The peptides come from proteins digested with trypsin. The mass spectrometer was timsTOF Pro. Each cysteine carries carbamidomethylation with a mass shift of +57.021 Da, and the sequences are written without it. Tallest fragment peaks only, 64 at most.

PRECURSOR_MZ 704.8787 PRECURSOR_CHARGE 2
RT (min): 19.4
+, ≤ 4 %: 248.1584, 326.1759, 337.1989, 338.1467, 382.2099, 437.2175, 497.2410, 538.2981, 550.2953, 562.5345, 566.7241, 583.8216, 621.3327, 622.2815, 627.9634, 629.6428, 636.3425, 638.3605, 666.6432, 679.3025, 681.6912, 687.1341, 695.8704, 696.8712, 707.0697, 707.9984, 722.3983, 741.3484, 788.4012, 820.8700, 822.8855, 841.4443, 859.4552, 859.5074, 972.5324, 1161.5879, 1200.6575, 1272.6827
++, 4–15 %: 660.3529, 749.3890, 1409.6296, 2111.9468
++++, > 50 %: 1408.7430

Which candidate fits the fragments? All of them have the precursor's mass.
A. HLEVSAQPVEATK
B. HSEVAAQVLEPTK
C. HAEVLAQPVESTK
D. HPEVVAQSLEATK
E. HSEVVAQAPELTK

Option C.

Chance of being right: 99%
Peak annotations:
* 248.1584 = y2
* 338.1467 = b3
* 437.2175 = b4
* 550.2953 = b5
* 621.3327 = b6
* 636.3425 = y12 2+
* 660.3529 = y6
* 695.8704 = precursor-H2O 2+
* 749.3890 = b7
* 788.4012 = y7
* 841.4443 = y8-H2O
* 859.4552 = y8
* 972.5324 = y9
* 1161.5879 = b11
* 1200.6575 = y11
* 1408.7430 = precursor